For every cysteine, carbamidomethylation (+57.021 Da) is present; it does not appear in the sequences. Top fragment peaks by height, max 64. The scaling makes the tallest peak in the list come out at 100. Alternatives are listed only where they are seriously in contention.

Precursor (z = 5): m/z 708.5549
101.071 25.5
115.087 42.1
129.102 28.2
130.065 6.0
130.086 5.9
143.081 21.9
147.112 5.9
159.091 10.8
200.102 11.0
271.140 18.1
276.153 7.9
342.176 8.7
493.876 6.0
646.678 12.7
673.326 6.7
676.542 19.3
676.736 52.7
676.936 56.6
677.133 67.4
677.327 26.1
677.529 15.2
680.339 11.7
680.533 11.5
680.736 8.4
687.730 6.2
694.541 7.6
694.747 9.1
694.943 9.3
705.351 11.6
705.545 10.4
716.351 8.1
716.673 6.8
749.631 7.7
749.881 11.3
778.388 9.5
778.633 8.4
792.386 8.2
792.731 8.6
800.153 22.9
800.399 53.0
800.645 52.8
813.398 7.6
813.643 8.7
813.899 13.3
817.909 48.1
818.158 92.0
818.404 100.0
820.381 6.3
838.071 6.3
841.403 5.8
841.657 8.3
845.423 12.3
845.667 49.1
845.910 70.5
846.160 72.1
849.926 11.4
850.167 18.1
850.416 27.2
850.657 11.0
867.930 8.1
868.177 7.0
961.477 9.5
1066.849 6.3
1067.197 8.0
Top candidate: AAQASDLEKIHLDEKSFRWLHNEDQMAVEK, fairly high
Monoisotopic mass: 3537.7311 Da
Explained intensity: 17%
Backbone bonds with an ion: 12 of 29
From protein: Transaldolase (TALDO1, P37837)
Organism: Homo sapiens
Observed mass: 3537.738 Da
Order taken from the database: S5-L7, E8-I10, L12-D13, K15-E23, Q25-V28
Identified fragments:
m/z 101.071: imm Q
m/z 115.087: a2
m/z 129.102: y1-H2O
m/z 130.086: y1-NH3
m/z 143.081: b2
m/z 147.112: y1
m/z 159.091: imm W
m/z 271.140: b3
m/z 276.153: y2
m/z 342.176: b4
m/z 673.326: y16(3+)
m/z 705.351: y6
m/z 716.351: y17(3+)
m/z 792.386: y19(3+)
m/z 820.381: y7
m/z 838.071: y20(3+)
m/z 961.477: y23(3+)

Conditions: The origin of the sample is Homo sapiens. Secretome and extracellular vesicle proteins from AML blast cultures were analysed by LC-MS/MS on a Q Exactive. The sample: clinical group: acute myeloid leukemia; method: Q Exactive LC-MS/MS. The peptides result from digestion with trypsin. Ion dissociation was performed by HCD.